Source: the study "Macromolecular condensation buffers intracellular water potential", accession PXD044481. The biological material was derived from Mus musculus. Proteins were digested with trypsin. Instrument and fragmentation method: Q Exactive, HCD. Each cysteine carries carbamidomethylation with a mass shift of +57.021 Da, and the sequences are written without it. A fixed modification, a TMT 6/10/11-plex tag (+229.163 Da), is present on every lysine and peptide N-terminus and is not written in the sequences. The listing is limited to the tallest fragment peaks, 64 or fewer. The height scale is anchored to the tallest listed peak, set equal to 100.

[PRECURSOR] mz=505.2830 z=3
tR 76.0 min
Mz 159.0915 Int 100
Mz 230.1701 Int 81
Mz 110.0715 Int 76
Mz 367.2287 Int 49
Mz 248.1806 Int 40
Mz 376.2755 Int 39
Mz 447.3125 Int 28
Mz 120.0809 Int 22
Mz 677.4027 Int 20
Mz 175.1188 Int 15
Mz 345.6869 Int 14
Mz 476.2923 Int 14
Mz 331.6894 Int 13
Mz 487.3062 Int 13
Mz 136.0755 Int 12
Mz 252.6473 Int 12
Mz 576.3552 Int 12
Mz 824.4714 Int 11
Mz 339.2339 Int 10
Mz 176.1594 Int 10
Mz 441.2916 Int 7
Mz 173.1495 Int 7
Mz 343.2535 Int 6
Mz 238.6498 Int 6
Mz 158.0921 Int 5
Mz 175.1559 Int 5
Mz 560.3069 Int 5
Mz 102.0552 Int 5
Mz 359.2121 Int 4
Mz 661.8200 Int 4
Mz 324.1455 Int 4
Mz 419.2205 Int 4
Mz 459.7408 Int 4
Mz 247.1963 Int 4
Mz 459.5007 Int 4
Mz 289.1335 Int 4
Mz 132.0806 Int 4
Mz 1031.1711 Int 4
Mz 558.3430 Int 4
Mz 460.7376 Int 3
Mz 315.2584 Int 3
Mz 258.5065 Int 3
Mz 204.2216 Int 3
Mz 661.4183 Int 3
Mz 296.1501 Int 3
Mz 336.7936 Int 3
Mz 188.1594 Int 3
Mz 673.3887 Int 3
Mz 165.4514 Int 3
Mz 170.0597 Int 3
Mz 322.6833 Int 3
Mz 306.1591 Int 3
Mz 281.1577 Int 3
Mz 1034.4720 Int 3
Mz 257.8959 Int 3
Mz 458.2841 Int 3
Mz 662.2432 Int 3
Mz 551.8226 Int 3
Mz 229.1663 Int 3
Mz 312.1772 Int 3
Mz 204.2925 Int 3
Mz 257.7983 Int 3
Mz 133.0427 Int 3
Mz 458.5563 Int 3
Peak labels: 376.2755 is y1; 447.3125 is y2; 576.3552 is y3; 677.4027 is y4; 824.4714 is y5; 367.2287 is b1; 252.6473 is b2(2+); 345.6869 is b3(2+); 419.2205 is b4(2+); 558.3430 is y3-18; 460.7376 is b5-18(2+); 339.2339 is a1; 476.2923 is a2; 296.1501 is internal-HW-28; 324.1455 is internal-HW; 102.0552 is imm(E); 110.0715 is imm(H); 120.0809 is imm(F); 159.0915 is imm(W); 230.1701 is intact tag
Hits:
* HHWFTEAK | confident
Modifications: only the fixed ones
Molecular formula: C66[13C]8H106N16[15N]2O16
Monoisotopic mass: 1512.8243 Da
Error: +1.9 ppm
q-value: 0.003
From protein: Inactive tyrosine-protein kinase PEAK1 (Peak1, Q69Z38)
Position in protein: 970-977
Protein's organism: Mus musculus